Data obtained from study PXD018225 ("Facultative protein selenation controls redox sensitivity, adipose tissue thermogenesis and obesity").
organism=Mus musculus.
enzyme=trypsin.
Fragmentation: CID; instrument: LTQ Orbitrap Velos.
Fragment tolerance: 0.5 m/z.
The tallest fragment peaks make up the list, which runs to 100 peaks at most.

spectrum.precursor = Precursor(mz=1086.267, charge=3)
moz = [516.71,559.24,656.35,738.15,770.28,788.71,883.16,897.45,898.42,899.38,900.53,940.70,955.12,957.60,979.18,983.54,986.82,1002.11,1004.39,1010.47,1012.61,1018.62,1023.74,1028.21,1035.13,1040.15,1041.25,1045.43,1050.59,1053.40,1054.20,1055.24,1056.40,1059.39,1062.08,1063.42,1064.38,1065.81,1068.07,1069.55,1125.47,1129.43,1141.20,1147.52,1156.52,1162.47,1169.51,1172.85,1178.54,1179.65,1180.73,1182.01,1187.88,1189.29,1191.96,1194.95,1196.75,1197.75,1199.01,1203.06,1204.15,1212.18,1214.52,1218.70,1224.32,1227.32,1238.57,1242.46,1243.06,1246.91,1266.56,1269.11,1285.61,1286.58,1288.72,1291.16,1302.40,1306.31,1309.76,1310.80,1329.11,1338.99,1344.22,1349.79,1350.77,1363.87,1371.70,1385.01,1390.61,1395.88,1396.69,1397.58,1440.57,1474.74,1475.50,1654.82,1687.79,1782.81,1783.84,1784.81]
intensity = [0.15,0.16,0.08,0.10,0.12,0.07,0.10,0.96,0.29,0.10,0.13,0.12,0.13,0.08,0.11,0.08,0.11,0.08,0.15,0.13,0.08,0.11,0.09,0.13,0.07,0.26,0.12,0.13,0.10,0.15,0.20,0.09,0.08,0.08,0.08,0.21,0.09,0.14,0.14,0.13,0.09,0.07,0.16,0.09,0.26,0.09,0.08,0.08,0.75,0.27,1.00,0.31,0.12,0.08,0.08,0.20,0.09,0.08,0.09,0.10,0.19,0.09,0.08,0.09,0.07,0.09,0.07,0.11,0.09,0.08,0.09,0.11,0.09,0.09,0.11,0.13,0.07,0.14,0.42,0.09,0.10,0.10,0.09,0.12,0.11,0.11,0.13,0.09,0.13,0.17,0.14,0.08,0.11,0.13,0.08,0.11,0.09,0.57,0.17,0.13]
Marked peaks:
- y5, 559.24
- y14^2, 738.15
- y8, 897.45
- y8 iso1, 898.42
- b15^2, 940.70
- y9, 1010.47
- b17^2, 1040.15
- y11, 1178.54
- y11 iso1, 1179.65
- b20^2, 1180.73
- b9, 1196.75
- b9 iso1, 1197.75
- b22^2, 1285.61
- b10, 1309.76
- b10 iso1, 1310.80
- y25^2, 1344.22
- b23^2, 1349.79
- y14, 1474.74
- b13, 1654.82
- b14, 1782.81
- b14 iso1, 1783.84
Sequence: [TMT6plex]-IINLGPVM[Oxidation]LISEEQPAQPALPIQPEGTR
Estimated probability: 90%
Mods: a TMT 6/10/11-plex tag on the N-terminus and oxidation on M8
Explained intensity: 40%
Bonds covered: 11 of 27
Protein match: Type 2 phosphatidylinositol 4,5-bisphosphate 4-phosphatase (Pip4p2, Q9CZX7)
Residues: 124-151
Observed mass: 3255.779 Da